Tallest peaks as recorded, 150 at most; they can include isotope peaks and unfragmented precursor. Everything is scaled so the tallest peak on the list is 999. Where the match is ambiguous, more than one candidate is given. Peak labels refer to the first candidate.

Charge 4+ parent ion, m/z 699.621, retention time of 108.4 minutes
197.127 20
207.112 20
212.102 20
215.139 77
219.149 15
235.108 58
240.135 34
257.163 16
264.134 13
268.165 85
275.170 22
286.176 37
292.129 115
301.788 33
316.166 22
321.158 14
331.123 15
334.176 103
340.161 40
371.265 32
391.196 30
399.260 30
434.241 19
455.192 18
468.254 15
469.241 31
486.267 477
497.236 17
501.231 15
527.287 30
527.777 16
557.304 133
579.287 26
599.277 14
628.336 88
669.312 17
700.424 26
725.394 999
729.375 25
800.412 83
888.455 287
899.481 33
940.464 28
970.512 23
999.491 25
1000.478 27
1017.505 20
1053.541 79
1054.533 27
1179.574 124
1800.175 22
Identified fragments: y2 +QK at 275.170, y4 +PN at 486.267, y5 +A at 557.304, y6 +A at 628.336, y7 +P at 725.394, y8 +Y at 888.455, y10 +YQ at 1179.574, b2 +IT at 215.139, b3 +A at 286.176, b4 +I at 399.260, b7 +TND at 729.375, b8 +A at 800.412, b9 +V at 899.481, b10 +A at 970.512, y2-H2O at 257.163, y4-H2O at 468.254, y4-NH3 at 469.241, y9-NH3 at 999.491, b2-H2O at 197.127, b3-H2O at 268.165, a4 at 371.265, int. SF-CO at 207.112, int. PN at 212.102, int. SF at 235.108, int. PAA at 240.135, int. YQ-CO at 264.134, int. YQ at 292.129, int. VSF-H2O at 316.166, int. TND at 331.123, int. VSF at 334.176, int. PNQ at 340.161, int. VYQ at 391.196, int. YQY at 455.192, int. SFVY at 497.236, int. PAAPNQ at 579.287
Candidates, best first: {"ITAITNDAVATLVSFVYQYPAAPNQK": 0.99}
Elemental formula: C128H199N31O39 | Bonds covered: 14 of 25 | Taxon: Sordaria macrospora | Precursor neutral mass: 2794.455 Da

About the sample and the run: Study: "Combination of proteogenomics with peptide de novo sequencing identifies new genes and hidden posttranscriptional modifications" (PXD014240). organism=Sordaria macrospora. Digestion was done with trypsin.